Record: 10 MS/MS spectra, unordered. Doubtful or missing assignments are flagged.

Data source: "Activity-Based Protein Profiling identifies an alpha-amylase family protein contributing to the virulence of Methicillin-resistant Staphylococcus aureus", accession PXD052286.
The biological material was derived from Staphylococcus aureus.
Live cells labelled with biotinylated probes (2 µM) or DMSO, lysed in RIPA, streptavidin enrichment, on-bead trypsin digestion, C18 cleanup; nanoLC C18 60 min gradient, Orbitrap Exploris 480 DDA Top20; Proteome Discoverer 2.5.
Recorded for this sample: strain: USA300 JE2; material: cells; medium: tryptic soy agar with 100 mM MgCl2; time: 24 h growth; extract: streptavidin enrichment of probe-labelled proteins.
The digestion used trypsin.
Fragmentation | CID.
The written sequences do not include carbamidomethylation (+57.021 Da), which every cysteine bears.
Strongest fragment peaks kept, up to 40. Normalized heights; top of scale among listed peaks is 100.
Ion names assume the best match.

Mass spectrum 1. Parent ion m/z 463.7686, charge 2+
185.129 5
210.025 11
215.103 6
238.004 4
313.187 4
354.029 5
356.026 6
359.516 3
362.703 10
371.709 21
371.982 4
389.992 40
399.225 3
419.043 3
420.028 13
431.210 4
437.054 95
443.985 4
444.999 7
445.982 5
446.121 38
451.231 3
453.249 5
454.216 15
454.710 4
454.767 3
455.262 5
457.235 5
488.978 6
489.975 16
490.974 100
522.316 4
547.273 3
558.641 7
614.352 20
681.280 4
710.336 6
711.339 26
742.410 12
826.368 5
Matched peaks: 614.352 y(6); 742.410 y(7) +Q; 371.709 y(7)++; 185.129 b(2) +LA; 313.187 b(3) +Q; 362.703 y(7)-H2O++; 454.767 prec-H2O++
Best candidate: LAQGEAPIK (high)
Error: -0.7 ppm

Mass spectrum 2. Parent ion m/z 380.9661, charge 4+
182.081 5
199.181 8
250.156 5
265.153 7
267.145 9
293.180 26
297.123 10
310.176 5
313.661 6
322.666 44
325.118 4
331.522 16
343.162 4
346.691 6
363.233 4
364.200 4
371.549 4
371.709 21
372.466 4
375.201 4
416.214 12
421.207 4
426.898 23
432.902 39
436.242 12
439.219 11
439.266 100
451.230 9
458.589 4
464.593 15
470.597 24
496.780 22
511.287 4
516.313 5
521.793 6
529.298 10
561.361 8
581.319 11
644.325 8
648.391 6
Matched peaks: 439.266 y(8)++; 293.180 y(8)+++; 496.780 y(9)++ +D; 331.522 y(9)+++; 436.242 y(13)+++; 416.214 b(5); 529.298 b(6) +L; 644.325 b(7) +D; 511.287 b(6)-H2O; 343.162 internal GGLD
Best candidate: TLSGGLDPASLHKPK (high)
Error: -0.4 ppm

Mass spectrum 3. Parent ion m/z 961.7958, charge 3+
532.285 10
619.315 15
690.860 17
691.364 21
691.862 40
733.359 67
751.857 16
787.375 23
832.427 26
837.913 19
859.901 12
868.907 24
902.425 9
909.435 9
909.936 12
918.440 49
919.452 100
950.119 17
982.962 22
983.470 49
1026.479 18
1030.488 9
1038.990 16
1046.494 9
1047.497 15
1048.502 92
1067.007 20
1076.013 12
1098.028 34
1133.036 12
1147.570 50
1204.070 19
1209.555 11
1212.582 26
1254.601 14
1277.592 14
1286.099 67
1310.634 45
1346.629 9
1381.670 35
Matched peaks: 532.285 y(5); 619.315 y(6) +S; 733.359 y(7) +N; 832.427 y(8) +V; 919.452 y(9) +S; 1048.502 y(10) +E; 1147.570 y(11) +V; 1310.634 y(12) +Y; 1381.670 y(13) +A; 837.913 y(16)++ +GHV; 983.470 y(19)++ +GAY; 1047.497 y(20)++ +Q; 1098.028 y(21)++ +T; 1212.582 y(23)++ +QT; 1286.099 y(24)++ +M(ox); 918.440 b(9); 1046.494 b(11) +GA; 1209.555 b(12) +Y; 751.857 b(15)++ +GHV; 787.375 b(16)++ +A; 868.907 b(17)++ +Y; 982.962 b(19)++ +VE; 1026.479 b(20)++ +S; 1076.013 b(21)++ +V; 1133.036 b(22)++ +N; 902.425 y(9)-NH3; 1030.488 y(10)-H2O; 1038.990 y(20)-NH3++; 1204.070 y(23)-NH3++; 1277.592 y(24)-NH3++; 859.901 b(17)-H2O++; 909.435 b(18)-H2O++; 909.936 b(18)-NH3++; 1067.007 b(21)-H2O++; 1346.629 b(27)-NH3++
Best candidate: AGAIM(ox)QTTQGAYGHVAYVESVNSNGSVR (very high)
Error: +1.3 ppm

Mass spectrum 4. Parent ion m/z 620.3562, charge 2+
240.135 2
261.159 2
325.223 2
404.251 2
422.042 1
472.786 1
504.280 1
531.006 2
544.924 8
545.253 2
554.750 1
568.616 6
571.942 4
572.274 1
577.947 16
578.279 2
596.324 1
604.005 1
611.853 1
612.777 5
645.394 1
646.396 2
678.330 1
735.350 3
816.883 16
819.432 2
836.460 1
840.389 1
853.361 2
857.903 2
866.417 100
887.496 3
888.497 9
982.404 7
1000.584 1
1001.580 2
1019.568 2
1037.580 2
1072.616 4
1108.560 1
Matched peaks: 261.159 y(2) +NK; 887.496 y(7); 1000.584 y(8) +L; 240.135 b(2) +(pyro)-QK; 325.223 a(3); 611.853 prec-NH3++
Best candidate: (pyro)-QKLIERLDNK (moderate); PAAINQLQTVGK (very low)

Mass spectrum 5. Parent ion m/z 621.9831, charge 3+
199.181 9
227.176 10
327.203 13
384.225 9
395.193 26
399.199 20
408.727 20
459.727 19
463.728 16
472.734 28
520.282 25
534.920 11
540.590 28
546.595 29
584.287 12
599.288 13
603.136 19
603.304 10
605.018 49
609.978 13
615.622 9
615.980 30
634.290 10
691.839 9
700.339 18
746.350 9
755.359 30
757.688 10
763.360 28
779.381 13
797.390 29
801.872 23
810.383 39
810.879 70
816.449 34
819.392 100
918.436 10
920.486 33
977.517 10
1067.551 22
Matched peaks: 599.288 y(5); 700.339 y(6) +T; 797.390 y(7) +P; 399.199 y(7)++; 472.734 y(8)++ +F; 634.290 y(11)++ +AHD; 755.359 y(13)++ +EL; 819.392 y(14)++ +Q; 546.595 y(14)+++; 584.287 y(15)+++ +I; 227.176 b(2) +LI; 920.486 b(8); 1067.551 b(9) +F; 779.381 y(7)-H2O; 463.728 y(8)-H2O++; 746.350 y(13)-H2O++; 810.383 y(14)-H2O++; 810.879 y(14)-NH3++; 199.181 a(2); 615.980 prec-H2O+++
Best candidate: LIQELAHDFPTGTHER (high)
Error: -0.0 ppm

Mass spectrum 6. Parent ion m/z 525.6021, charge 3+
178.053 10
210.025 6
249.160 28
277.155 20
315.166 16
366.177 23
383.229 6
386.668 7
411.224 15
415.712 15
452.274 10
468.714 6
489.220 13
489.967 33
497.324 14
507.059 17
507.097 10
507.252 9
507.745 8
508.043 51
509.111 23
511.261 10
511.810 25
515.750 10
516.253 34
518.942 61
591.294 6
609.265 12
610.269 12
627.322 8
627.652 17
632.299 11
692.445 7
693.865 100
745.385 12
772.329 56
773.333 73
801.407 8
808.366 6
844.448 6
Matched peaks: 632.299 y(5); 745.385 y(6) +I; 844.448 y(7) +V; 489.220 b(4); 366.177 b(6)++ +IE; 415.712 b(7)++ +V
Best candidate: HDVHIEVIDQQNK (high)
Error: -0.3 ppm

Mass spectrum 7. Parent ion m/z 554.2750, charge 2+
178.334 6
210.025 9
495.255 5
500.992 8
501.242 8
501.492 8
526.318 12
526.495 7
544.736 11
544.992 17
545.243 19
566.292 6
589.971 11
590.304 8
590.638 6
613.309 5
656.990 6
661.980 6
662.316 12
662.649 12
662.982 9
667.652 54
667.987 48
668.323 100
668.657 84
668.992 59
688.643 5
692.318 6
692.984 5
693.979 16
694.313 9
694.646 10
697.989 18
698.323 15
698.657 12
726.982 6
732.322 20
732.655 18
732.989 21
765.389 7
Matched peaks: 495.255 y(4); 566.292 y(5) +A; 765.389 y(7) +AQ
Best candidate: VGGEAQASFNK (high)
Error: -0.2 ppm

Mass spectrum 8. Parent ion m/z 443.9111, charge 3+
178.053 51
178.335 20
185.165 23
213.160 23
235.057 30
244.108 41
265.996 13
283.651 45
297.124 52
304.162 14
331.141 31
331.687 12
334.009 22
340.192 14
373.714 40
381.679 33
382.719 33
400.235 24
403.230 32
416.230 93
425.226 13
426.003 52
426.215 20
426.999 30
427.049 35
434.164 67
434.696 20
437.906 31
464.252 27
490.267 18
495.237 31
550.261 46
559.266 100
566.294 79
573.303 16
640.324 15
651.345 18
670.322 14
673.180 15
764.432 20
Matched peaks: 304.162 y(2) +ER; 403.230 y(3) +V; 566.294 y(4) +Y; 283.651 y(4)++; 340.192 y(5)++ +I; 651.345 b(6); 764.432 b(7) +I; 382.719 b(7)++; 464.252 b(8)++ +Y; 373.714 b(7)-H2O++; 437.906 prec-H2O+++
Best candidate: VHIEATIYVER (high)
Error: +2.0 ppm

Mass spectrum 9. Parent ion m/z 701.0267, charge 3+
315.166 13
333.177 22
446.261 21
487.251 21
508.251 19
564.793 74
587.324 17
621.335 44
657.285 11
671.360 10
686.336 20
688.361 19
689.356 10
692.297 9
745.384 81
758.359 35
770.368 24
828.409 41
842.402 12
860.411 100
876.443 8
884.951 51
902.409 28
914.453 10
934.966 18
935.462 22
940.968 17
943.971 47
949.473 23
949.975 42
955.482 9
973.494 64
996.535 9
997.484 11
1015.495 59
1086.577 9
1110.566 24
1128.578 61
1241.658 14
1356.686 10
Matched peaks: 333.177 y(3) +EGK; 446.261 y(4) +I; 688.361 y(6) +NQ; 745.384 y(7) +G; 860.411 y(8) +D; 973.494 y(9) +L; 487.251 y(9)++; 1086.577 y(10) +I; 943.971 y(17)++; 686.336 b(6); 902.409 b(8) +SE; 1015.495 b(9) +L; 1128.578 b(10) +I; 1241.658 b(11) +L; 1356.686 b(12) +D; 315.166 y(3)-H2O; 842.402 y(8)-H2O; 955.482 y(9)-H2O; 934.966 y(17)-H2O++; 935.462 y(17)-NH3++; 997.484 b(9)-H2O; 1110.566 b(10)-H2O
Best candidate: TIEDNLSELILDGNQIEGK (very high)
Error: -0.2 ppm

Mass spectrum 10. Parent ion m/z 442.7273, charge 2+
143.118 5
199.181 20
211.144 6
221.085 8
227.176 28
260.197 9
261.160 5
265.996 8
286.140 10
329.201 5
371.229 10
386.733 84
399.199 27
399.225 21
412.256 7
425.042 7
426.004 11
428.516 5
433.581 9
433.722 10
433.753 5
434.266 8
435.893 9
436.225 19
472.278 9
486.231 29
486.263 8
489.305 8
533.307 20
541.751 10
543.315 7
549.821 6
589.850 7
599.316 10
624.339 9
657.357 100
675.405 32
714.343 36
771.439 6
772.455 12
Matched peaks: 599.316 y(5); 714.343 y(6) +D; 286.140 b(3) +GID; 143.118 a(2); 433.722 prec-H2O++
Best candidate: GIDHSEVK (high)
Error: +0.1 ppm